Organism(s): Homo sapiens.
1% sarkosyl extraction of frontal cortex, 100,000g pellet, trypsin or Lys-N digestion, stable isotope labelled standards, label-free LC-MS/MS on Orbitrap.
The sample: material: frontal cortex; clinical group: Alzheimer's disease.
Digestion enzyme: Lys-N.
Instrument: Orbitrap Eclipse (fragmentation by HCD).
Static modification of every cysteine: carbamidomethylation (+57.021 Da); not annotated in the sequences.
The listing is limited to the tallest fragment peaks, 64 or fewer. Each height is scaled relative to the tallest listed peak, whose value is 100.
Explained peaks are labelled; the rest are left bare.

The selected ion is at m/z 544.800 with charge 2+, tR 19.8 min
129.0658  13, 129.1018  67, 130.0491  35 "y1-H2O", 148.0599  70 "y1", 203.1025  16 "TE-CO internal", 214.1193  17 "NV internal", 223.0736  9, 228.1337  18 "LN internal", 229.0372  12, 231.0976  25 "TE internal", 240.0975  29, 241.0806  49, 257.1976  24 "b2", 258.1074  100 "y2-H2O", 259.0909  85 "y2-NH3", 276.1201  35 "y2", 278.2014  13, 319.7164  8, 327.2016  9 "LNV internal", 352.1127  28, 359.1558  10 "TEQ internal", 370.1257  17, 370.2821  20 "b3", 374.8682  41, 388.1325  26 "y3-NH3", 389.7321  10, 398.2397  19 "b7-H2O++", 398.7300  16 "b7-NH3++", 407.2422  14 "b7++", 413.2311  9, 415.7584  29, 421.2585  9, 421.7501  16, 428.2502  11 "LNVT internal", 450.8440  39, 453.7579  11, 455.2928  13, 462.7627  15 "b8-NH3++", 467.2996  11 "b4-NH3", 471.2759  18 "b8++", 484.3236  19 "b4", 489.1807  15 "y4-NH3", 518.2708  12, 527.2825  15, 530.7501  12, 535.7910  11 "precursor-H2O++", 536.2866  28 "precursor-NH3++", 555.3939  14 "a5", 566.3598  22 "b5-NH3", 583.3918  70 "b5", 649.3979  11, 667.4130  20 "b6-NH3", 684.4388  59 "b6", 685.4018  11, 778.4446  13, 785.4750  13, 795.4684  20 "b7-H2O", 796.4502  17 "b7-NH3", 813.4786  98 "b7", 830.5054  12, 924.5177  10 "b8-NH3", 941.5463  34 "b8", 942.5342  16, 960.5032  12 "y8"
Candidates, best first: {"KKLNVTEQE": "almost certain, 99%"}
Calculated mass: 1087.5873 Da
Explained intensity: 66%
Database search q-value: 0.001
Source protein: Alpha-enolase (ENO1, P06733)
Order taken from the database: none